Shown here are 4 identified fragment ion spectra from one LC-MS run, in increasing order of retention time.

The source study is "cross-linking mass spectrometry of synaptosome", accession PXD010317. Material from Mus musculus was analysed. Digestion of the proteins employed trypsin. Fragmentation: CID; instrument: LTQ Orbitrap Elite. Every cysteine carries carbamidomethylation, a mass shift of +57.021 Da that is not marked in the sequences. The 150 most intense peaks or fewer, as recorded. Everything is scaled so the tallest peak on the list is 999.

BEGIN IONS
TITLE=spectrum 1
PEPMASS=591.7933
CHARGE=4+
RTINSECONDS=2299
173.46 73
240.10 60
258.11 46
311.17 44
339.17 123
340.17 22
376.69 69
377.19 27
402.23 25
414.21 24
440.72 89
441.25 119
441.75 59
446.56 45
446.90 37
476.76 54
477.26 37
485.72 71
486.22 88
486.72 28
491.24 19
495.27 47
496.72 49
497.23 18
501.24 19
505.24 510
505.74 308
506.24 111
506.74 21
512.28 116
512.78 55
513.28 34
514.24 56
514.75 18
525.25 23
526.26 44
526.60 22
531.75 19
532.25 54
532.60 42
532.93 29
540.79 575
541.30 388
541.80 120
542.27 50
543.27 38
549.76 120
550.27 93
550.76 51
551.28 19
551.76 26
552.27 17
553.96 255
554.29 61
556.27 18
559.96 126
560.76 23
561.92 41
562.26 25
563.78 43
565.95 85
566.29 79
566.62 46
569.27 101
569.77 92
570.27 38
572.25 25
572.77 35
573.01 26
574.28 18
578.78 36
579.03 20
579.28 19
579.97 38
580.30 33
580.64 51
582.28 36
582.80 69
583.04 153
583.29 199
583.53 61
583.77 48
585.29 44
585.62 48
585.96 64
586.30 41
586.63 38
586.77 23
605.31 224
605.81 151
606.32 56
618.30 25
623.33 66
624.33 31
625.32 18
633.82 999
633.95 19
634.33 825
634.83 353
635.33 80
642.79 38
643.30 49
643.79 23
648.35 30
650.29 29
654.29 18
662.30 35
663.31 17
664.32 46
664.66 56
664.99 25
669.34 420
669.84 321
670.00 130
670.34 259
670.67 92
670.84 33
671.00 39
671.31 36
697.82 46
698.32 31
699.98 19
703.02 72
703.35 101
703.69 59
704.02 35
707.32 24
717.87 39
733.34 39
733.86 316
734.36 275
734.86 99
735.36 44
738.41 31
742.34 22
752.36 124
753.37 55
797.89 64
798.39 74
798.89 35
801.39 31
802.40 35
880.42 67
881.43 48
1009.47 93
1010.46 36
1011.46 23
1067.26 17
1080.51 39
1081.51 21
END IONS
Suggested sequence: EQVRQEQEAGEGAAPPREPSAK 99%
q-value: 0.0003; Source protein: F-box only protein 31 (Fbxo31, Q3TQF0)
Peak identities:
633.82 → y13^2+
634.33 → y13^2+ iso1
540.79 → y11^2+
505.24 → b8-H2O^2+
669.34 → y14^2+
541.30 → y11^2+ iso1
634.83 → y13^2+ iso2
669.84 → y14^2+ iso1
733.86 → y15^2+
505.74 → b8-H2O^2+ iso1
734.36 → y15^2+ iso1
670.34 → y14^2+ iso2
605.31 → y12^2+
605.81 → y12^2+ iso1
670.00 → y19^3+
752.36 → b6-H2O
339.17 → b3-H2O
541.80 → y11^2+ iso2
549.76 → b9^2+
441.25 → y8^2+
512.28 → y10^2+
506.24 → b8-H2O^2+ iso2
569.27 → b10-H2O^2+
703.35 → y20^3+ iso1
734.86 → y15^2+ iso2
1009.47 → b8-H2O
550.27 → b9^2+ iso1
569.77 → b10-H2O^2+ iso1
440.72 → b7-H2O^2+
635.33 → y13^2+ iso3
798.39 → y16^2+ iso1
703.02 → y20^3+
376.69 → b6-H2O^2+
880.42 → b7-H2O
623.33 → b5-H2O
797.89 → y16^2+
240.10 → b2-H2O
441.75 → y8^2+ iso1
703.69 → y20^3+ iso2
514.24 → b8^2+
606.32 → y12^2+ iso2
753.37 → b6-H2O iso1
512.78 → y10^2+ iso1
476.76 → y9^2+
550.76 → b9^2+ iso2
542.27 → RQEQ internal
643.30 → b11^2+ iso1
881.43 → b7-H2O iso1
495.27 → b4-H2O
697.82 → b13-H2O^2+
258.11 → b2
446.56 → y14^3+
733.34 → b14-H2O^2+
1080.51 → b9-H2O
642.79 → b11^2+
570.27 → b10-H2O^2+ iso2
543.27 → RQEQ internal iso1
446.90 → y14^3+ iso1
477.26 → y9^2+ iso1
671.31 → b12^2+
704.02 → y20^3+ iso3
662.30 → b12-H2O^2+
798.89 → y16^2+ iso2
513.28 → y10^2+ iso2
670.84 → y14^2+ iso3
698.32 → b13-H2O^2+ iso1
624.33 → b5-H2O iso1
377.19 → b6-H2O^2+ iso1
402.23 → y4
414.21 → RQE internal
643.79 → b11^2+ iso2
742.34 → b14^2+
340.17 → b3-H2O iso1
1081.51 → b9-H2O iso1
506.74 → b8-H2O^2+ iso3
625.32 → y13-NH3^2+
514.75 → b8^2+ iso1

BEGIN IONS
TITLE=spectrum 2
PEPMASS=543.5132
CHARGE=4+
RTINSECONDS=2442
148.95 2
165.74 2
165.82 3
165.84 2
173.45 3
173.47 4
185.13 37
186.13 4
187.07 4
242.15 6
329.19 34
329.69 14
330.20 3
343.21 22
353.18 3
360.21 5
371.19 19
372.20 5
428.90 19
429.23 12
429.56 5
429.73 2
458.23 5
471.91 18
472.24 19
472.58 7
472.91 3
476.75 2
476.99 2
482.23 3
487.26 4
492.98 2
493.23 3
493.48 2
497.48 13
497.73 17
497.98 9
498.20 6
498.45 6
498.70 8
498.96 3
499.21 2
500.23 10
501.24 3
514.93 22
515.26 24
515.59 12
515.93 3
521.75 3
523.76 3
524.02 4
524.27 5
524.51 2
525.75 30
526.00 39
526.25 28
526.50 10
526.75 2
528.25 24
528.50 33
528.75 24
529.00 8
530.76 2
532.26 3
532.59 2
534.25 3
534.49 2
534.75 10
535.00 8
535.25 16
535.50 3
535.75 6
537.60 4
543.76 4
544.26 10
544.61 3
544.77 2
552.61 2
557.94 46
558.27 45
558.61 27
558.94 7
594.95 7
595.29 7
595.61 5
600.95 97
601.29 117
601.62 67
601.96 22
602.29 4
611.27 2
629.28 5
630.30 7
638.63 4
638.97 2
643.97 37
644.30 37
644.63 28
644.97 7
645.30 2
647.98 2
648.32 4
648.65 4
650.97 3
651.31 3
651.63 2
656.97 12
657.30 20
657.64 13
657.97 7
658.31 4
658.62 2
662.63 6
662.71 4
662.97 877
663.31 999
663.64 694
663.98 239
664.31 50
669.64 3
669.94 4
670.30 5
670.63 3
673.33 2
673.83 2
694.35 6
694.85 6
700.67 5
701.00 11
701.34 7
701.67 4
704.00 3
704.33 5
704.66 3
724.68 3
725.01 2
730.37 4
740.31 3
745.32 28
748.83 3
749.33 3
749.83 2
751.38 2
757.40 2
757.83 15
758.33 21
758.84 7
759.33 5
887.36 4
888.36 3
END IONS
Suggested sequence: ALGEEEEEPSRTGETRPAGR 90%
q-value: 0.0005
Peak identities:
663.31 → y18^3+ iso1
662.97 → y18^3+
663.64 → y18^3+ iso2
663.98 → y18^3+ iso3
601.29 → y16^3+ iso1
600.95 → y16^3+
601.62 → y16^3+ iso2
557.94 → y15^3+
558.27 → y15^3+ iso1
526.00 → y19^4+ iso1
644.30 → y17^3+ iso1
643.97 → y17^3+
185.13 → b2
329.19 → y6^2+
525.75 → y19^4+
526.25 → y19^4+ iso2
644.63 → y17^3+ iso2
558.61 → y15^3+ iso2
515.26 → y14^3+ iso1
601.96 → y16^3+ iso3
514.93 → y14^3+
758.33 → b14^2+ iso1
428.90 → y12^3+
472.24 → y13^3+ iso1
371.19 → b4
471.91 → y13^3+
497.73 → y18^4+ iso1
757.83 → b14^2+
329.69 → y6^2+ iso1
497.48 → y18^4+
429.23 → y12^3+ iso1
515.59 → y14^3+ iso2
701.00 → y19^3+ iso1
526.50 → y19^4+ iso3
500.23 → b5
497.98 → y18^4+ iso2
472.58 → y13^3+ iso2
558.94 → y15^3+ iso3
644.97 → y17^3+ iso3
701.34 → y19^3+ iso2
242.15 → b3
700.67 → y19^3+
629.28 → b6
372.20 → b4 iso1
429.56 → y12^3+ iso2
701.67 → y19^3+ iso3
186.13 → b2 iso1
187.07 → GE internal
887.36 → b8
330.20 → y6^2+ iso2
748.83 → b14-H2O^2+
501.24 → b5 iso1
888.36 → b8 iso1
740.31 → b7-H2O
515.93 → y14^3+ iso3
749.33 → b14-H2O^2+ iso1
353.18 → b4-H2O
472.91 → y13^3+ iso3
482.23 → b5-H2O
749.83 → b14-H2O^2+ iso2

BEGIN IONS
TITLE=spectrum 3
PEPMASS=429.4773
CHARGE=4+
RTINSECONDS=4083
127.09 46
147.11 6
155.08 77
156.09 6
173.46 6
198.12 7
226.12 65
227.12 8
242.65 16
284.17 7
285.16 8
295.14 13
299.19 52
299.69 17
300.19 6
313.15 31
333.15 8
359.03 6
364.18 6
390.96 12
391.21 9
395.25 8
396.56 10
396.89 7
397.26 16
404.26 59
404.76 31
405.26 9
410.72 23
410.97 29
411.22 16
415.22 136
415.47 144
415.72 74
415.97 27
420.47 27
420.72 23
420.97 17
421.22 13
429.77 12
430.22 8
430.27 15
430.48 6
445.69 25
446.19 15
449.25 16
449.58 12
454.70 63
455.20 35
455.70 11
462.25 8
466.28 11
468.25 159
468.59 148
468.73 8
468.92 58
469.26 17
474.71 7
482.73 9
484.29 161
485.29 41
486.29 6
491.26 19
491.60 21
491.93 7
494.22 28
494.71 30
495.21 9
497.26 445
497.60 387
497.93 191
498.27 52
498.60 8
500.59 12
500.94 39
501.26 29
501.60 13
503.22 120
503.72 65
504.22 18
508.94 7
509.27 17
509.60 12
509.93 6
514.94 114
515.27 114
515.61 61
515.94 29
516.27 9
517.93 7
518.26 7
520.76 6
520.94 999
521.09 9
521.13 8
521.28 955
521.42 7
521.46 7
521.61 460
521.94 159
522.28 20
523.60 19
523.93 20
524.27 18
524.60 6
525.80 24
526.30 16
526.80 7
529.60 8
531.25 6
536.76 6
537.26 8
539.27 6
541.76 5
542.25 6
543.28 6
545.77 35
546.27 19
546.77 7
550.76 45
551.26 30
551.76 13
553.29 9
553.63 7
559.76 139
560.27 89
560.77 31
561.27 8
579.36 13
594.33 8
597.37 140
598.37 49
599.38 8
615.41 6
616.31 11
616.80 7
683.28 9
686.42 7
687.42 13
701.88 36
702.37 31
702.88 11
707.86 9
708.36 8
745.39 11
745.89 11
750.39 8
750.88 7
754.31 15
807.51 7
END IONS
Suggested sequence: GPASGGTHGGEPLLSLHK 99%
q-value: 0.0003; Source protein: Spectrin beta chain (Sptbn4, Q8VIE5)
Peak identities:
520.94 → y16^3+
521.28 → y16^3+ iso1
521.61 → y16^3+ iso2
497.26 → y15^3+
497.60 → y15^3+ iso1
497.93 → y15^3+ iso2
484.29 → y4
521.94 → y16^3+ iso3
468.25 → y14^3+
468.59 → y14^3+ iso1
415.47 → y17^4+ iso1
597.37 → y5
559.76 → b13^2+
415.22 → y17^4+
503.22 → b12^2+
560.27 → b13^2+ iso1
155.08 → b2
415.72 → y17^4+ iso2
226.12 → b3
503.72 → b12^2+ iso1
454.70 → b11^2+
404.26 → y7^2+
468.92 → y14^3+ iso2
299.19 → y5^2+
498.27 → y15^3+ iso3
598.37 → y5 iso1
127.09 → a2
550.76 → b13-H2O^2+
485.29 → y4 iso1
701.88 → y14^2+
455.20 → b11^2+ iso1
702.37 → y14^2+ iso1
404.76 → y7^2+ iso1
560.77 → b13^2+ iso2
313.15 → b4
494.71 → b12-H2O^2+ iso1
551.26 → b13-H2O^2+ iso1
494.22 → b12-H2O^2+
415.97 → y17^4+ iso3
445.69 → b11-H2O^2+
525.80 → y10^2+
523.93 → b17^3+ iso1
523.60 → b17^3+
524.27 → b17^3+ iso2
504.22 → b12^2+ iso2
299.69 → y5^2+ iso1
469.26 → y14^3+ iso3
449.25 → y13^3+
397.26 → y3
242.65 → y4^2+
526.30 → y10^2+ iso1
446.19 → b11-H2O^2+ iso1
295.14 → b4-H2O
579.36 → y5-H2O
551.76 → b13-H2O^2+ iso2
390.96 → y16^4+
449.58 → y13^3+ iso1
745.89 → y15^2+ iso1
466.28 → y4-H2O
616.31 → b14^2+
455.70 → b11^2+ iso2
745.39 → y15^2+
396.56 → y11^3+
495.21 → b12-H2O^2+ iso2
391.21 → y16^4+ iso1
553.29 → y17^3+
405.26 → y7^2+ iso2
333.15 → b8^2+
227.12 → b3 iso1
599.38 → y5 iso2
561.27 → b13^2+ iso3
594.33 → y11^2+
285.16 → a4
395.25 → y7-H2O^2+
616.80 → b14^2+ iso1
526.80 → y10^2+ iso2
553.63 → y17^3+ iso1
284.17 → y2
198.12 → a3
396.89 → y11^3+ iso1
807.51 → y7
147.11 → y1
156.09 → b2 iso1
524.60 → b17^3+ iso3
300.19 → y5^2+ iso2

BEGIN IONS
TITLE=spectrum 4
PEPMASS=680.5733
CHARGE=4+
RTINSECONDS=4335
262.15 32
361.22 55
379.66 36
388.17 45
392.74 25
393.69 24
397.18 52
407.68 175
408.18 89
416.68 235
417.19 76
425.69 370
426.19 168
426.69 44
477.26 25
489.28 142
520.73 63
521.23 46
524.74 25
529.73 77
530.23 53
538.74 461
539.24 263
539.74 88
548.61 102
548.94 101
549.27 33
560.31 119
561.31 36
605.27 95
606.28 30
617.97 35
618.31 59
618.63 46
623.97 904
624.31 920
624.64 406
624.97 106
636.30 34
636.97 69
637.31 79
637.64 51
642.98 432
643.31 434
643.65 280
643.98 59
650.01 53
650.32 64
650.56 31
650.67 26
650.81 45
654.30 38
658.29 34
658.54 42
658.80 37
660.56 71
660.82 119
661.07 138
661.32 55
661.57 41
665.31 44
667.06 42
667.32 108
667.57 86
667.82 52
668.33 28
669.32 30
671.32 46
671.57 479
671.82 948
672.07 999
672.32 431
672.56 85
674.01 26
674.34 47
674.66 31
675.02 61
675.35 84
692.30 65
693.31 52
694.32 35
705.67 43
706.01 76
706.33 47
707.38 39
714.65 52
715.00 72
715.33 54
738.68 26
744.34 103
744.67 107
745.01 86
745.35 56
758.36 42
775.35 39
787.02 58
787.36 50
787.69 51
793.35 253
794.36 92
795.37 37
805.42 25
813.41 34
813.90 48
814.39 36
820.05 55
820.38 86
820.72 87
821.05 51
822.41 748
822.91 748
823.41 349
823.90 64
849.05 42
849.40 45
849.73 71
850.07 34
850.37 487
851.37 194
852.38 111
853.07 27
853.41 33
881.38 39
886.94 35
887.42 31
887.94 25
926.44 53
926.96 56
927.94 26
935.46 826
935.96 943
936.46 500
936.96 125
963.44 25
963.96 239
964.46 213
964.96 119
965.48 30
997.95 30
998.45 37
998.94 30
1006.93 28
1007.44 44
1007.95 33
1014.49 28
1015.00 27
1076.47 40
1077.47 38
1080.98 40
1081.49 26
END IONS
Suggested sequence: TRM(ox)AESTGPEPTQLHDSASFAQVSR 99%
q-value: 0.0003
Peak identities:
935.96 → y17^2+ iso1
624.31 → y17^3+ iso1
623.97 → y17^3+
935.46 → y17^2+
822.41 → y15^2+
822.91 → y15^2+ iso1
936.46 → y17^2+ iso2
850.37 → b8
538.74 → b10^2+
643.31 → y18^3+ iso1
642.98 → y18^3+
624.64 → y17^3+ iso2
425.69 → b8^2+
823.41 → y15^2+ iso2
643.65 → y18^3+ iso2
539.24 → b10^2+ iso1
793.35 → b7
963.96 → y18^2+
416.68 → b8-H2O^2+
964.46 → y18^2+ iso1
851.37 → b8 iso1
426.19 → b8^2+ iso1
489.28 → y4
936.96 → y17^2+ iso3
964.96 → y18^2+ iso2
560.31 → y5
852.38 → b8 iso2
744.67 → b21^3+ iso1
624.97 → y17^3+ iso3
744.34 → b21^3+
548.61 → y15^3+
548.94 → y15^3+ iso1
605.27 → b5
794.36 → b7 iso1
539.74 → b10^2+ iso2
820.72 → b23^3+ iso2
820.38 → b23^3+ iso1
745.01 → b21^3+ iso2
529.73 → b10-H2O^2+
417.19 → b8-H2O^2+ iso1
692.30 → b6
650.32 → y12-H2O^2+
643.98 → y18^3+ iso3
787.02 → b22^3+
745.35 → b21^3+ iso3
361.22 → y3
820.05 → b23^3+
530.23 → b10-H2O^2+ iso1
926.44 → y17-H2O^2+
397.18 → b7^2+
787.69 → b22^3+ iso2
821.05 → b23^3+ iso3
787.36 → b22^3+ iso1
813.90 → y15-NH3^2+
650.81 → y12-NH3^2+
426.69 → b8^2+ iso2
705.67 → y20^3+
849.05 → b24^3+
758.36 → b14^2+
1076.47 → b10
775.35 → b7-H2O
707.38 → y6
1077.47 → b10 iso1
998.45 → b19-H2O^2+ iso1
561.31 → y5 iso1
886.94 → y16^2+
813.41 → y15-H2O^2+
549.27 → y15^3+ iso2
262.15 → y2
997.95 → b19-H2O^2+
1014.49 → y19^2+
1015.00 → y19^2+ iso1
963.44 → b18^2+